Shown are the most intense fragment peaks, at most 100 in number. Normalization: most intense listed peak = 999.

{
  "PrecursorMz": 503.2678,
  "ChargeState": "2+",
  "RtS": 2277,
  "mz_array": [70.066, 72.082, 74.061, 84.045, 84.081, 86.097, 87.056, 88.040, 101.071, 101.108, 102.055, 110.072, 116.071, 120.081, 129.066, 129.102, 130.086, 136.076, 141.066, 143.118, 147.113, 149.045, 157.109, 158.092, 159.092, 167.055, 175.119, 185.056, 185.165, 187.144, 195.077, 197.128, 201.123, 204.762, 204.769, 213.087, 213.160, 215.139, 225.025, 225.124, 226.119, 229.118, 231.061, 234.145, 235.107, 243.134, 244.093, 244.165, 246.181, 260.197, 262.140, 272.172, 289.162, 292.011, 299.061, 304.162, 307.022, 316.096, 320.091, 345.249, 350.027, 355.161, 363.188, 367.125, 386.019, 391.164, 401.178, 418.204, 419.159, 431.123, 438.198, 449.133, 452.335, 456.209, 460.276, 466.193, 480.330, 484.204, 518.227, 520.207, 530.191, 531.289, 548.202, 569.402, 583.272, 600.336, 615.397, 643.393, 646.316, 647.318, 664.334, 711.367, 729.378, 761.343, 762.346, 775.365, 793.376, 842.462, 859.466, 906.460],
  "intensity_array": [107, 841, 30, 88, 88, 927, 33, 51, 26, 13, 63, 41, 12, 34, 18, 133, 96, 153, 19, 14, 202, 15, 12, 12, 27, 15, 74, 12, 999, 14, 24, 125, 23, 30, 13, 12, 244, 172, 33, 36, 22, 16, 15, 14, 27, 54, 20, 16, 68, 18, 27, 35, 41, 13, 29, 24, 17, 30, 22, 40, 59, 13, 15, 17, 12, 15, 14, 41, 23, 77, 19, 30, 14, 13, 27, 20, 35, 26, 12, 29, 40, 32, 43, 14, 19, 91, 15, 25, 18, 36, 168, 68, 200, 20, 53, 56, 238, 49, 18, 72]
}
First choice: VLEGM(+15.99)DVVK (confidence 99%)
Chemical formula: C43H76N10O15S | Calculated mass: 1004.5212 Da | Share of listed intensity explained: 71% | Bonds covered: 8 of 8 | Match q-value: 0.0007 | Order taken from the database: none
Peak identities:
185.165  a2
86.097  immonium L/I
72.082  immonium V
213.160  b2
793.376  y7
147.113  y1
729.378  y7-CH4SO
215.139  internal LE-CO
664.334  y6
129.102  y1-H2O
130.086  y1-NH3
600.336  y6-CH4SO
84.045  immonium E-H2O
84.081  immonium K-NH3
906.460  y8
246.181  y2
102.055  immonium E
775.365  y7-H2O
243.134  internal LE
88.040  immonium D
842.462  y8-CH4SO
345.249  y3
225.124  internal LE-H2O
449.133  internal EGM(+15.99)D
460.276  y4
304.162  y5²⁺
419.159  internal GM(+15.99)DV
320.091  internal GM(+15.99)D
646.316  y6-H2O
101.108  immonium K

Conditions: For digestion, trypsin was used. The instrument in this experiment was Q Exactive.